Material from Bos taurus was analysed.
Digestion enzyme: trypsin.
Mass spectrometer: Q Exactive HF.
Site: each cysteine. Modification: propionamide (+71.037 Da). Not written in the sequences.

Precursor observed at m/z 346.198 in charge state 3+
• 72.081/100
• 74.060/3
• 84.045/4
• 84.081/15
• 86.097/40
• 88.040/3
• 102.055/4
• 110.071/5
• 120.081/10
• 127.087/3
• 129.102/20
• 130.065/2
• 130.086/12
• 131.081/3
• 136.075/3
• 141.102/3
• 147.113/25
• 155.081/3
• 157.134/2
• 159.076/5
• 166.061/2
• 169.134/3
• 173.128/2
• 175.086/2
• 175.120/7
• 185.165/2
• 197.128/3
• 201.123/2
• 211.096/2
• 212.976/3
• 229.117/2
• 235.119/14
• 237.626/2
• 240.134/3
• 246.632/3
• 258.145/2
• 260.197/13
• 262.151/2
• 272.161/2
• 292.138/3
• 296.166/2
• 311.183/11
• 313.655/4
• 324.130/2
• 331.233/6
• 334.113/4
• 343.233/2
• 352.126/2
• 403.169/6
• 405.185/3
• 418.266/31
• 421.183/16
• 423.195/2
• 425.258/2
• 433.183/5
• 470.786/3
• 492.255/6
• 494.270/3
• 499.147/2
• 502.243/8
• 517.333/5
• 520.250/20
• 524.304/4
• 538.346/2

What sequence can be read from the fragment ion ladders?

The neutral mass is 1035.572 Da for the 3+ precursor at m/z 346.198.

For the y series, read from the C-terminus and start from water plus a proton (19.018):
y1 147.113: +128.095 = K
y2 260.197: +113.084 = L/I
y3 331.233: +71.036 = A
y4 418.266: +87.033 = S
y5 517.333: +99.067 = V
Between the last y ion and the whole peptide (MH+): 519.25 = a gap, left open

Beginning at a proton (1.007), read the b ions from the N-terminus:
b2 235.119: +234.112 = possibly A + Y, or F + S, or H + P (order not shown)
b3 292.138: +57.019 = G
b4 421.183: +129.045 = E
b5 520.250: +99.067 = V

These steps get as far as [234.112]GEVVSALK, leaving the gaps open. L = Leu or Ile.

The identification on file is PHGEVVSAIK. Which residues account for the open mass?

- PH: calculated 234.112, observed 234.112
Whole peptide: calculated 1035.571 Da, measured 1035.572.

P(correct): 0.99
Fragment assignments: 72.081: Imm-V; 74.060: y1^2; 84.045: Imm-E-H2O; 84.081: Imm-K-NH3; 86.097: Imm-L/I; 102.055: Imm-E; 110.071: Imm-H; 129.102: y1-H2O; 130.086: y1-NH3; 131.081: int. SA-CO; 147.113: y1; 159.076: int. SA; 201.123: y4-NH3^2; 211.096: b4^2; 229.117: int. EV; 235.119: b2; 240.134: int. VSA-H2O; 258.145: int. VSA; 260.197: y2; 272.161: int. SAI; 292.138: b3; 324.130: int. HGE; 331.233: y3; 403.169: b4-H2O; 418.266: y4; 421.183: b4; 423.195: int. HGEV; 492.255: a5; 502.243: b5-H2O; 517.333: y5; 520.250: b5